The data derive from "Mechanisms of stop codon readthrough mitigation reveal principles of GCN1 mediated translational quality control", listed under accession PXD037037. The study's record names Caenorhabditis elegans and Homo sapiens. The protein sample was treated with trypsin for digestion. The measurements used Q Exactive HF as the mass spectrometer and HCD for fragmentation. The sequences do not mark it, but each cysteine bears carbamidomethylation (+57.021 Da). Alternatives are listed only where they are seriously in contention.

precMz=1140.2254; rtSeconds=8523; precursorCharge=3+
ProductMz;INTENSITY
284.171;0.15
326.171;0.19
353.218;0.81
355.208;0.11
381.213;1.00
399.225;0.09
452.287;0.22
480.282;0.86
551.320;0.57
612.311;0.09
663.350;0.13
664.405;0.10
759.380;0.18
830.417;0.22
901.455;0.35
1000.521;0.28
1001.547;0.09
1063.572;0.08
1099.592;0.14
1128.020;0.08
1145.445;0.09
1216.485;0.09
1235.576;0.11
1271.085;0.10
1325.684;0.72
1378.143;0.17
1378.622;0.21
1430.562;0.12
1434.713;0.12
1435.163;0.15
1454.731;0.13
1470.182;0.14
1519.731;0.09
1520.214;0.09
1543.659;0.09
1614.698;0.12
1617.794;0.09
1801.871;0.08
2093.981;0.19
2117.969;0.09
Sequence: (-17.03)-QLGVVAIDVAGSAHGADEQYEPEVVAAFQEAHK
Posterior probability: 0.99
Close rivals: -
Theoretical neutral mass: 3417.6477 Da
Precursor error: +1.9 ppm
Intensity explained: 86%
Organism: Caenorhabditis elegans
Fragment assignments:
381.213 → b(4)
480.282 → b(5)
353.218 → a(4)
1325.684 → y(12)
551.320 → b(6)
901.455 → y(8)
1000.521 → y(9)
452.287 → a(5)
830.417 → y(7)
2093.981 → b(21)
326.171 → internal PEV
759.380 → y(6)
1378.143 → y(26)^2
284.171 → y(2)
1470.182 → y(28)^2
1099.592 → y(10)
663.350 → y(12)^2
1454.731 → y(13)
1235.576 → y(23)^2
355.208 → y(3)
1271.085 → y(24)^2
664.405 → b(7)
1519.731 → y(29)^2
612.311 → y(5)
399.225 → internal VAID
2117.969 → y(19)
1617.794 → y(14)
1801.871 → b(19)
1128.020 → y(20)^2